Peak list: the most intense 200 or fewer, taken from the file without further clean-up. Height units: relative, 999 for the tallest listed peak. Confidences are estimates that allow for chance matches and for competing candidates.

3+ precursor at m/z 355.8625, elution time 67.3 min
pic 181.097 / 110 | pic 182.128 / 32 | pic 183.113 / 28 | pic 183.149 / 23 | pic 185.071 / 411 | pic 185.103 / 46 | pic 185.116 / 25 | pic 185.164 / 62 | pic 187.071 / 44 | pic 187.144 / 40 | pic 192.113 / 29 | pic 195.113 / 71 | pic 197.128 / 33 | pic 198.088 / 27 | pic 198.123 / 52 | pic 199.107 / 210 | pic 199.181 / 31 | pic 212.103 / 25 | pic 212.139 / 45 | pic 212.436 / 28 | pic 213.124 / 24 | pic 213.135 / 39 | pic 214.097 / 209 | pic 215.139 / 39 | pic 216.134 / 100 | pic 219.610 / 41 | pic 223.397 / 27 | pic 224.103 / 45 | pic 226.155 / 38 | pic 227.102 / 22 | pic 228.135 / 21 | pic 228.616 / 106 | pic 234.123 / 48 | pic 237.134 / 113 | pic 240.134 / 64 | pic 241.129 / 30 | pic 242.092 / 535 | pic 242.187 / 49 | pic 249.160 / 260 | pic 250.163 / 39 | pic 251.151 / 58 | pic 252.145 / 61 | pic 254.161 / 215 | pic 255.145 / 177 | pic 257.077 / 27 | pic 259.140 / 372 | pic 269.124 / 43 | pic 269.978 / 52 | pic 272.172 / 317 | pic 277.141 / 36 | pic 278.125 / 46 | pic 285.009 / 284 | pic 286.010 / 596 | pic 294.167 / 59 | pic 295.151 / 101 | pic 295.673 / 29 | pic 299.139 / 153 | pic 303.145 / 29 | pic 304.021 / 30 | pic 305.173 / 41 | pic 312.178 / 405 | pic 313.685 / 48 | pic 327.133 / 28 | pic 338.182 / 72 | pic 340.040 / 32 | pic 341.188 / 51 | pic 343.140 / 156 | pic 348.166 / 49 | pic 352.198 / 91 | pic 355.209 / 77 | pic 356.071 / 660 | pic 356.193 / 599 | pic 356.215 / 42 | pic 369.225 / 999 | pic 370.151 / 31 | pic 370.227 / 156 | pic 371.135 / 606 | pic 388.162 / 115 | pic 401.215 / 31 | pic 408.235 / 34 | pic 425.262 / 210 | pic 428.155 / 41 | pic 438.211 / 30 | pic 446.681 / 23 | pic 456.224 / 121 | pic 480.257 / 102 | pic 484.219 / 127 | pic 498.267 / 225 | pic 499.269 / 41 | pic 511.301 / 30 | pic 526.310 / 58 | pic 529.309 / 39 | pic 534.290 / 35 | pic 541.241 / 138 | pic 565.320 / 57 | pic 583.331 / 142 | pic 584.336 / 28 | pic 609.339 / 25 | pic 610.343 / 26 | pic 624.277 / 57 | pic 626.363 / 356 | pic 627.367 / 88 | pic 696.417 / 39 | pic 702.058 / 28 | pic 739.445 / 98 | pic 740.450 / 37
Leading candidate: YYLKEPRP (confident, 99%)
Modifications: none
Chemical formula: C51H76N12O13
Bonds covered: 5 of 7
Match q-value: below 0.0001
Protein match: Glycogen phosphorylase family protein (CT1596, Q8KC30)
Organism: Chlorobaculum tepidum
Precursor neutral mass: 1064.566 Da
Ion assignments: 272.17 = y2 | 369.23 = y3 | 185.12 = y3^2 | 498.27 = y4 | 626.36 = y5 | 313.69 = y5^2 | 739.45 = y6 | 327.13 = b2 | 254.16 = y2-H2O | 255.15 = y2-NH3 | 352.20 = y3-NH3 | 480.26 = y4-H2O | 609.34 = y5-NH3 | 305.17 = y5-NH3^2 | 299.14 = a2 | 511.30 = int KEPR | 534.29 = int YLKE | 370.23 = y3+i | 499.27 = y4+i | 627.37 = y5+i | 740.45 = y6+i

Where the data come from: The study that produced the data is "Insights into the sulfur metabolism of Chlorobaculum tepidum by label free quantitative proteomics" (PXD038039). Organism: Chlorobaculum tepidum TLS. Recorded for this sample: material: whole cell lysate; time: 20 hours post incubation. The proteins had been digested by trypsin. Fragmentation was carried out by HCD.